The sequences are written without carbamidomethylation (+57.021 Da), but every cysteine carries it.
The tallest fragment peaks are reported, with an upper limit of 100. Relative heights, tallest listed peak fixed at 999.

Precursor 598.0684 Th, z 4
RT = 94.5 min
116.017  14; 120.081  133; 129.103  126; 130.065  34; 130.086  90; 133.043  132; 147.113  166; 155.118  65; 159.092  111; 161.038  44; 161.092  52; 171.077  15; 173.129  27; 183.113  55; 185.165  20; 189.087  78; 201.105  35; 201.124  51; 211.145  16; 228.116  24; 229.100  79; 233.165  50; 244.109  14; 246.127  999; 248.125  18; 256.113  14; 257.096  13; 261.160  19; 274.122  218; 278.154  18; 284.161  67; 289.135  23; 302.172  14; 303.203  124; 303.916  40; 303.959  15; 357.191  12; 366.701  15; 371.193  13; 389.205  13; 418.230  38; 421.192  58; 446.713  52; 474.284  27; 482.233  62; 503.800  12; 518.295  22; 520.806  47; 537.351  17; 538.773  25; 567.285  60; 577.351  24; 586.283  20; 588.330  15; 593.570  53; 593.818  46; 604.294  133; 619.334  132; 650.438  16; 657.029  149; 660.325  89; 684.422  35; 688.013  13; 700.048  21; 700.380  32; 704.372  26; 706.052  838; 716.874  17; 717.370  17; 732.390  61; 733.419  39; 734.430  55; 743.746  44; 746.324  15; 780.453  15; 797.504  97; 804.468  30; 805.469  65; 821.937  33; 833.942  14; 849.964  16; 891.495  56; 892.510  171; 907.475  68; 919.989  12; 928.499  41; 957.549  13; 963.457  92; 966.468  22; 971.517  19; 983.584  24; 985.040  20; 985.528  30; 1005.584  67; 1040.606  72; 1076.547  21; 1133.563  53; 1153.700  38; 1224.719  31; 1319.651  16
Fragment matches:
147.11 → y(1)
303.20 → y(3)
418.23 → y(4)
604.29 → y(6)
732.39 → y(7)
366.70 → y(7)(2+)
446.71 → y(8)(2+)
963.46 → y(9)
482.23 → y(9)(2+)
1076.55 → y(10)
538.77 → y(10)(2+)
1133.56 → y(11)
567.29 → y(11)(2+)
1319.65 → y(12)
660.33 → y(12)(2+)
716.87 → y(13)(2+)
821.94 → y(15)(2+)
928.50 → y(17)(2+)
619.33 → y(17)(3+)
985.04 → y(18)(2+)
657.03 → y(18)(3+)
706.05 → y(19)(3+)
743.75 → y(20)(3+)
274.12 → b(2)
421.19 → b(3)
129.10 → y(1)-H2O
130.09 → y(1)-NH3
201.11 → y(4)-NH3(2+)
586.28 → y(6)-H2O
919.99 → y(17)-NH3(2+)
256.11 → b(2)-H2O
133.04 → a(1)
246.13 → a(2)
593.57 → parent-H2O(4+)
593.82 → parent-NH3(4+)
211.15 → int(PI)
233.17 → int(IF-CO)
244.11 → int(WG)
261.16 → int(IF)
289.14 → int(CK)
357.19 → int(IWG)
474.28 → int(FLGR)
120.08 → immonium F
159.09 → immonium W
717.37 → y(13)(2+) 13C
First choice: CIFLGRPIIWGLACKGEDGVK - 99%
Modifications: only the fixed ones
Formula: C108H173N29O28S2
Intensity explained: 69%
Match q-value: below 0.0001
Protein: 2-Hydroxyacid oxidase 2 (Hao2, Q9NYQ2)
Location: 298-318
Observed mass: 2388.244 Da
Probable second peptide in the scan: TSLSALTQLMK/2 at m/z 596.83, with b(2) 189.09, y(2) 278.15, b(3) 302.17, b(4) 389.21, y(7) 804.47, y(8) 891.50

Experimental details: The biological material was derived from Mus musculus. Conditions of this sample: genotype: wild type; health: healthy. Digestion of the proteins employed trypsin. The measurements used Q Exactive HF-X as the mass spectrometer and HCD for fragmentation.